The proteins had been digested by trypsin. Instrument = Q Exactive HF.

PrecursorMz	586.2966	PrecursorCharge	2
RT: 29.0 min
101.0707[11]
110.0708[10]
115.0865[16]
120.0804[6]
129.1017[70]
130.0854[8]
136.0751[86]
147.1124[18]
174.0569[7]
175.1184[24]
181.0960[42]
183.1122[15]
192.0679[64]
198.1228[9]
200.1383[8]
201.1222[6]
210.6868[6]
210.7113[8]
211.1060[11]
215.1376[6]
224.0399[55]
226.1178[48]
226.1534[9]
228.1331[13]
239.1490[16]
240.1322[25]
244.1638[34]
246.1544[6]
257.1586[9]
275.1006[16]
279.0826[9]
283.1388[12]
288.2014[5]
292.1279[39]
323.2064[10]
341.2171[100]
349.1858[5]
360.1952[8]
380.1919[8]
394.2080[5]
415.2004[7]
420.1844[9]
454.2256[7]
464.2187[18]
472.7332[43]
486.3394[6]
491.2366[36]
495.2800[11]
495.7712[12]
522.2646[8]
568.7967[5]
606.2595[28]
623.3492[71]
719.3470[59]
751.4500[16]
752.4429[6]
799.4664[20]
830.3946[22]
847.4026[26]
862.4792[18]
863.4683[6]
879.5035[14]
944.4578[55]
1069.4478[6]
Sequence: LNPQIDMGQR, very strong
PTMs: none
Elemental formula: C48H82N16O16S
Calculated monoisotopic mass: 1170.5815 Da
Error: -2.5 ppm
Cleavages seen: 7 of 9
Measured neutral mass: 1170.579 Da
Assigned peaks: 719.3470 y6, 944.4578 y8, 472.7332 y8^2, 491.2366 y4, 606.2595 y5, 847.4026 y7, 175.1184 y1, 464.2187 y8-NH3^2, 228.1331 b2, 101.0707 Q immonium, 211.1060 b2-NH3, 360.1952 y3, 200.1383 a2, 415.2004 y7-H2O^2, 454.2256 int PQID